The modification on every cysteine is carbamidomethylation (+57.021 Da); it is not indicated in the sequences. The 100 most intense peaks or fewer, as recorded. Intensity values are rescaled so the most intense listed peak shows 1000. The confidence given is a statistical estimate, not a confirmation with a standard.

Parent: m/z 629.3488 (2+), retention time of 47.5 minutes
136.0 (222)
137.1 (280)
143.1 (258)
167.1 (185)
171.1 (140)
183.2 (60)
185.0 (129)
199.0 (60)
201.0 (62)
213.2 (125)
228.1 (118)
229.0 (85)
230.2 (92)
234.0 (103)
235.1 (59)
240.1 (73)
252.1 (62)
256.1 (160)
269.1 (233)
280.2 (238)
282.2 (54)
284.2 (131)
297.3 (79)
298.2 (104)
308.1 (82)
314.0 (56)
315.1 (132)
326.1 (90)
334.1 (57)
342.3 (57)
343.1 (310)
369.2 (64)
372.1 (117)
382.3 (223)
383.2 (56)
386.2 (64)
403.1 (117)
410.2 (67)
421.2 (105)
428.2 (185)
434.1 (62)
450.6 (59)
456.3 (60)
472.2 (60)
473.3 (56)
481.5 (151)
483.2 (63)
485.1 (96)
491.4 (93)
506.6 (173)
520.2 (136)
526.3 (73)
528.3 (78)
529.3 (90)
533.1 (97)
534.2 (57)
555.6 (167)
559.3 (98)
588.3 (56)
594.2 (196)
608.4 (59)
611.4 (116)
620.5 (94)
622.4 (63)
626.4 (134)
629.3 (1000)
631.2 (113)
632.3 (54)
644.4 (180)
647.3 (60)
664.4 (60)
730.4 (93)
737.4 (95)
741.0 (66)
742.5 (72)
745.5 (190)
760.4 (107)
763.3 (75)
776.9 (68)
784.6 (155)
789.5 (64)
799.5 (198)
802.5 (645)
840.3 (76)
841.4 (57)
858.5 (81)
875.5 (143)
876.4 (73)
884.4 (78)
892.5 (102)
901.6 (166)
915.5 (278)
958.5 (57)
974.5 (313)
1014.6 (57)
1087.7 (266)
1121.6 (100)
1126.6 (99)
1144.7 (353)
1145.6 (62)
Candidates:
  LGGDLGTYVINK(+8) (prob. 99%)
Theoretical neutral mass: 1256.6856 Da; Precursor mass error: -2.0 ppm; Matched intensity: 34%; Bond coverage: 10 of 11; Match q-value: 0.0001; Source protein: Frataxin, mitochondrial (FXN, Q16595); Position in protein: 136-147; Neutral mass: 1256.683 Da; Order not shown by the fragments: N11-K12
What each peak is:
136.0	imm. Y
137.1	y1-H2O
143.1	a2
171.1	b2
228.1	b3
269.1	y2
343.1	b4
382.3	y3
383.2	y3 isotope
456.3	b5
481.5	y4
620.5	precursor-H2O^2+
626.4	y5-H2O
644.4	y5
745.5	y6
802.5	y7
915.5	y8
1087.7	y10
1126.6	y11-H2O
1144.7	y11
1145.6	y11 isotope

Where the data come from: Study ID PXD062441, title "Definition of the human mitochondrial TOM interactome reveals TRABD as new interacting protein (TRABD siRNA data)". Biological source: Homo sapiens. The proteins were cleaved with trypsin. These are HCD spectra acquired on Orbitrap Ascend. Expect fragment mass errors of up to 0.5 m/z.